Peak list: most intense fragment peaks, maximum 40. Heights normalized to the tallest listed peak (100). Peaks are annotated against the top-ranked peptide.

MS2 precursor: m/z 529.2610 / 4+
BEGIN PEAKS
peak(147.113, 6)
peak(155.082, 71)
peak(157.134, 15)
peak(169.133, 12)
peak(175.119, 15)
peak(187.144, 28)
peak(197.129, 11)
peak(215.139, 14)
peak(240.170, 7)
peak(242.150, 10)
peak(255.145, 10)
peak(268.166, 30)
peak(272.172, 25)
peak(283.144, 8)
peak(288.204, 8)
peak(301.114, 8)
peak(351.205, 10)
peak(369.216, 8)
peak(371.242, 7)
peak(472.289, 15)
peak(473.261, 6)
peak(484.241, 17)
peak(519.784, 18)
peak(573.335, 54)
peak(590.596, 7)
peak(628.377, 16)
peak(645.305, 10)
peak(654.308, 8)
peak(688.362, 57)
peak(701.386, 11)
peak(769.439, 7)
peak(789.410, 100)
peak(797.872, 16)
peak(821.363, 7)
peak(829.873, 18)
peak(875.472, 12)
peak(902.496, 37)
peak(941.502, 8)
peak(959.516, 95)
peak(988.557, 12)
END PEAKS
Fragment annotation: -
Match: no peptide assigned
Measured neutral mass: 2113.015 Da

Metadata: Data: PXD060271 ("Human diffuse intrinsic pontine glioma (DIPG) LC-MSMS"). The sample derives from Homo sapiens. Proteins were cut into peptides with trypsin. Acquired on Q Exactive HF with HCD.